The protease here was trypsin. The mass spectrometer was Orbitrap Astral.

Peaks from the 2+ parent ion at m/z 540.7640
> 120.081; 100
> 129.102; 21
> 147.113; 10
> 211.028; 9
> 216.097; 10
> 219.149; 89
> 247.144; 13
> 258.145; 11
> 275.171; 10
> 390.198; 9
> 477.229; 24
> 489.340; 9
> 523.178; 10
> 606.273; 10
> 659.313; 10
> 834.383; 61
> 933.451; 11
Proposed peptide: FVDLESDQK (0.99)
Modifications: none
Precursor error: -0.1 ppm
Matched intensity: 88%
Bonds covered: 7 of 8
Precursor neutral mass: 1079.513 Da
Order taken from the database: D3-L4
Peak labels: 147.113 -> y1, 275.171 -> y2, 390.198 -> y3, 477.229 -> y4, 606.273 -> y5, 834.383 -> y7, 933.451 -> y8, 247.144 -> b2, 129.102 -> y1-H2O, 258.145 -> y2-NH3, 219.149 -> a2, 120.081 -> Imm-F